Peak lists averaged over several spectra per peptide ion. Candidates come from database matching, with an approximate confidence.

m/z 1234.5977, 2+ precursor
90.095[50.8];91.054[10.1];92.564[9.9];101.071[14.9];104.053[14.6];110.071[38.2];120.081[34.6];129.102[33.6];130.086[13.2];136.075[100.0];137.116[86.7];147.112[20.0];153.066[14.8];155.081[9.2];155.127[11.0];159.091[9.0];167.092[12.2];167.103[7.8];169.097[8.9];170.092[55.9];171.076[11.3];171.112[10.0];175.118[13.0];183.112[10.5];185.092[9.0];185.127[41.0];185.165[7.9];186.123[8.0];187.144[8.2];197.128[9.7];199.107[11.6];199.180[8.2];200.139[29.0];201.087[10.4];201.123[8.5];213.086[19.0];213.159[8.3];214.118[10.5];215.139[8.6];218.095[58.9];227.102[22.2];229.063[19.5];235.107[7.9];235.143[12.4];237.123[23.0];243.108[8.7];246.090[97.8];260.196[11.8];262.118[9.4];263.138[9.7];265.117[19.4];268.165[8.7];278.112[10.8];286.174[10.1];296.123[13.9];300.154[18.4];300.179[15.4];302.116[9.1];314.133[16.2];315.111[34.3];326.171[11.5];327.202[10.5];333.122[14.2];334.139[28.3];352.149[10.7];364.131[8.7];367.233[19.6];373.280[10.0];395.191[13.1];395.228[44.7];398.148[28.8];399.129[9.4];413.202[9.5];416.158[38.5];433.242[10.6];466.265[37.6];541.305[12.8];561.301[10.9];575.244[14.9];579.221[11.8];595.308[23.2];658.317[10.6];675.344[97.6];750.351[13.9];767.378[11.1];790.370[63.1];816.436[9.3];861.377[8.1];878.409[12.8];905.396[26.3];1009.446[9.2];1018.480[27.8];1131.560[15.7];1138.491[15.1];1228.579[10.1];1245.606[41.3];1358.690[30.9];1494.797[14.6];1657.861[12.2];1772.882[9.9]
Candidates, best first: {"NMSTYVDYK(+8)INLLDDNQFTR(+10)": "confident"}
Molecular formula: C95[13C]12H164N22[15N]6O36S
Bond coverage: 16 of 19
Protein match: Outer membrane porin C (ompC, P06996)
Protein positions: 330-349
Matched peaks: 101.071 (imm(Q)), 104.053 (imm(M)), 120.081 (imm(F)), 136.075 (imm(Y)), 185.127 (y1), 218.095 (a2), 229.063 (b2-NH3), 235.143 (YV-CO internal), 237.123 (TY-CO internal), 243.108 (NQ internal), 246.090 (b2), 263.138 (YV internal), 265.117 (TY internal), 268.165 (y2-H2O), 286.174 (y2), 300.179 (YK(+8) internal), 315.111 (b3-H2O), 333.122 (b3), 334.139 (STY-H2O internal), 352.149 (STY internal), 416.158 (b4-H2O), 433.242 (y3), 561.301 (y4), 579.221 (b5-H2O), 658.317 (y5-NH3), 675.344 (y5), 790.370 (y6), 905.396 (y7), 1018.480 (y8), 1131.560 (y9), 1228.579 (y10-NH3), 1245.606 (y10), 1358.690 (y11), 1494.797 (y12), 1657.861 (y13), 1772.882 (y14)

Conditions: Species sampled: Escherichia coli. Fragment ions were generated by HCD.